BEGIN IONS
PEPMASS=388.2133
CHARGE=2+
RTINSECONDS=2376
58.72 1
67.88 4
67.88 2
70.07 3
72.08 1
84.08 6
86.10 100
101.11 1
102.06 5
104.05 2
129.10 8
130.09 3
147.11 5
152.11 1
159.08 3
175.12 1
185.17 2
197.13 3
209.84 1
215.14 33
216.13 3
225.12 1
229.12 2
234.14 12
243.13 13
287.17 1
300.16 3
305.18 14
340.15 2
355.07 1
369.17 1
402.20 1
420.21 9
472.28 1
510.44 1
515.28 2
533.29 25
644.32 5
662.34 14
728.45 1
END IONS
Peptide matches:
1) LELDASK: 0.99
Molecular formula: C33H58N8O13 | Precursor mass error: -0.4 ppm | Matched intensity: 90% | Bond coverage: 6 of 6 | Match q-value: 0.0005 | Order not fixed by the main ion series: none
Ions assigned:
mz,ion
86.10,Imm-L/I
215.14,a2
533.29,y5
305.18,y3
662.34,y6
243.13,b2
234.14,y2
420.21,y4
129.10,y1-18
84.08,Imm-K-17
102.06,Imm-E
644.32,y6-18
147.11,y1
216.13,y2-18
130.09,y1-17
300.16,int LDA
159.08,int AS
229.12,int LD
515.28,y5-18
225.12,b2-18
287.17,y3-18
101.11,Imm-K
402.20,y4-18

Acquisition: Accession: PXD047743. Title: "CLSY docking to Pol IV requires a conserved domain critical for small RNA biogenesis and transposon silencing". Organism: Arabidopsis thaliana. Immunoprecipitation and mass spectrometry of Pol IV complexes from Arabidopsis flowers. NRPD1-3xFLAG variants (wild type, CYC to AAA, YPMF to AAAA) were expressed in nrpd1-3 mutants to test association with CLSY proteins. Non-transgenic wild type controls were used for CLSY IPs. Sample conditions: material: flowers, immunoprecipitated. Cleaved with trypsin. Instrument of acquisition: Q Exactive.